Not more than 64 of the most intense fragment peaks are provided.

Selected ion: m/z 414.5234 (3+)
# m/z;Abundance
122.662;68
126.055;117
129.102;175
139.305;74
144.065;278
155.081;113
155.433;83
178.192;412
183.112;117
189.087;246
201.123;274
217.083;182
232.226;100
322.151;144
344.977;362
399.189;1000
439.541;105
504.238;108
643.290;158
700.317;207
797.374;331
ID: DTEVPGHC(cam)QAK (90%)
Molecular formula: C50H80N16O19S | Calculated mass: 1240.5506 Da | Precursor mass error: -1.8 ppm | Cleavages seen: 4 of 10 | Neutral mass: 1240.548 Da | Order not fixed by the main ion series: D1-T2, E3-V4, H7-K11
Marked peaks: 129.102 is y1-H2O; 155.081 is internal-PG; 189.087 is a2; 201.123 is y2-NH3; 217.083 is b2; 322.151 is y5^2+; 399.189 is y7^2+; 504.238 is y9-H2O^2+; 643.290 is y5; 700.317 is y6; 797.374 is y7

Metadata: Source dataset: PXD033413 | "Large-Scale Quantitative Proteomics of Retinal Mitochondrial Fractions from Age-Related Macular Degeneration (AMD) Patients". Biological source: Homo sapiens. Sample details: material: retinal pigment epithelium, organelle-enriched fraction; clinical group: no AMD (Minnesota Grading System stage 1). Cleavage enzyme: trypsin. Tandem mass spectra were obtained on Orbitrap Fusion Lumos.